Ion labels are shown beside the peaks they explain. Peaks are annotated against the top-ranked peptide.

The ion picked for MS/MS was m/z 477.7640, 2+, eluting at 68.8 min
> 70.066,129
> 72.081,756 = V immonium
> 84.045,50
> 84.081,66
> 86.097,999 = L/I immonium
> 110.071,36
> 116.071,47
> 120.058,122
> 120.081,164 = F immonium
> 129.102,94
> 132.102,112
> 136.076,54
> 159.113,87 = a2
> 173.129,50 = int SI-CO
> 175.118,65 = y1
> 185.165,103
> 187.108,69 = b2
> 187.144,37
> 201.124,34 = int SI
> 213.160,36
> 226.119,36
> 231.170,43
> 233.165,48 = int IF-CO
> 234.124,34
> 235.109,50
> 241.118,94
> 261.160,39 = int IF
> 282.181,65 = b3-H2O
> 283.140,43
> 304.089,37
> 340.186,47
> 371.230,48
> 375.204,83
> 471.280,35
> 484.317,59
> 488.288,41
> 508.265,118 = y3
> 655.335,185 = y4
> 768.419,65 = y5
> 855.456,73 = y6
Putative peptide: VSIFWFR, probability 0.50; alternatively VSLFWFR, probability 0.50
Leucine and isoleucine cannot be told apart here.
Measured neutral mass: 953.513 Da

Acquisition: Organism: Maribacter sp. MAR_2009_72. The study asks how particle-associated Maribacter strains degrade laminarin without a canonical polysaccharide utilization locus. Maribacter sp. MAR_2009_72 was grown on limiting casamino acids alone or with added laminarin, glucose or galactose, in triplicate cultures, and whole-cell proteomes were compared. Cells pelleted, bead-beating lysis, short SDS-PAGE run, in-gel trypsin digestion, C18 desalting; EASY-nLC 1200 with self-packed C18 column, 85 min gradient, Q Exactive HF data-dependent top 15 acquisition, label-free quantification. Digestion protease: trypsin. Run on Q Exactive HF, fragmented with HCD.